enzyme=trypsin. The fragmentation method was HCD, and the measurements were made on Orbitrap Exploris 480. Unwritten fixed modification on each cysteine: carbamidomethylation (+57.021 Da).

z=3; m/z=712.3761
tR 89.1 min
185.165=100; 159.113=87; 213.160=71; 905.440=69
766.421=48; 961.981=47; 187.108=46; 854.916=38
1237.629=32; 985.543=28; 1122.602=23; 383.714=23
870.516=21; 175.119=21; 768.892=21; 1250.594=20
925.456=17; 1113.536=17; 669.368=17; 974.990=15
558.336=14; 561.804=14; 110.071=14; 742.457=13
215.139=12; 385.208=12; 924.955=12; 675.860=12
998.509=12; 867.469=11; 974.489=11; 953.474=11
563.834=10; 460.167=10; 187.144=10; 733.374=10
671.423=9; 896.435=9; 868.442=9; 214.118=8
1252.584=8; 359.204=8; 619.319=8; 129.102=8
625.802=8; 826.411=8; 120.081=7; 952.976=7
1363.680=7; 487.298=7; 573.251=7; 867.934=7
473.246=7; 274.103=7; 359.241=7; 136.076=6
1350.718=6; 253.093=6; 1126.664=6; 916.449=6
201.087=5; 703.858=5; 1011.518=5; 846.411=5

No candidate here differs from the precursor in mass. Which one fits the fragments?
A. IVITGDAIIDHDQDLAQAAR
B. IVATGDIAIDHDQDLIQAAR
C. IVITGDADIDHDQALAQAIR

C, i.e. IVITGDADIDHDQALAQAIR. Matched b and y ions: 9 for A, 7 for B and 22 for C.

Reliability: very strong, 99%
Assignments: 110.071 = immonium H; 175.119 = y1; 185.165 = a2; 187.144 = int(IT-CO); 213.160 = b2; 215.139 = int(IT); 253.093 = int(DH); 274.103 = int(TGD); 359.241 = y3; 487.298 = y4; 558.336 = y5; 561.804 = y10^2; 619.319 = y11^2; 671.423 = y6; 675.860 = y12^2; 733.374 = y13^2; 742.457 = y7; 768.892 = y14^2; 826.411 = y15^2; 846.411 = y16-NH3^2; 854.916 = y16^2; 870.516 = y8; 896.435 = y17-H2O^2; 905.440 = y17^2; 952.976 = y18-H2O^2; 953.474 = y18-NH3^2; 961.981 = y18^2; 985.543 = y9; 1011.518 = y19^2; 1122.602 = y10; 1237.629 = y11; 1350.718 = y12